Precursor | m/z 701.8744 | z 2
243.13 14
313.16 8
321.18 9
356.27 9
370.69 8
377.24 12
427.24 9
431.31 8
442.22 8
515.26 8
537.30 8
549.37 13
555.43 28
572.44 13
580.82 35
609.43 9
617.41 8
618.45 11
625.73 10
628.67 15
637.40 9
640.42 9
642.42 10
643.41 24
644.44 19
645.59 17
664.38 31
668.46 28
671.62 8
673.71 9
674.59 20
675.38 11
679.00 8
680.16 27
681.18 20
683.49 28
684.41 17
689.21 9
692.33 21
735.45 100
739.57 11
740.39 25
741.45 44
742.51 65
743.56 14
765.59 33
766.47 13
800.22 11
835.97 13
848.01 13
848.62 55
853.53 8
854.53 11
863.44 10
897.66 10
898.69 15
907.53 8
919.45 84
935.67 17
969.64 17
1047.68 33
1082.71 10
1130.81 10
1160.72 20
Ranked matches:
1. LEIQAIADDISSK, probability 0.99
Mods: none
Elemental formula: C60H103N15O23
Calculated mass: 1401.7351 Da
Precursor mass error: -0.6 ppm
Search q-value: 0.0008
Measured neutral mass: 1401.734 Da
Residues the ladder does not order: L1-E2, S11-K13
Labelled peaks: 243.13 b2+ | 321.18 y3+ | 356.27 b3+ | 537.30 b5-H2O+ | 549.37 y5+ | 555.43 b5+ | 580.82 y11++ | 664.38 y6+ | 668.46 b6+ | 735.45 y7+ | 739.57 b7+ | 848.62 y8+ | 854.53 b8+ | 919.45 y9+ | 969.64 b9+ | 1047.68 y10+ | 1082.71 b10+ | 1160.72 y11+

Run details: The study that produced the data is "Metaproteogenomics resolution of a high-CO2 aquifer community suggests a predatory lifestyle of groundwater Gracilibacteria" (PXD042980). Experimental condition: organism: groundwater microbial community; material: filtered groundwater biomass; setting: high-CO2 cold-water geyser groundwater; extract: SDS protein extract, in-gel tryptic digest. Protease for the digest: trypsin. Measured on LTQ Orbitrap Elite (CID). Fragment m/z values are accurate only to about 0.5.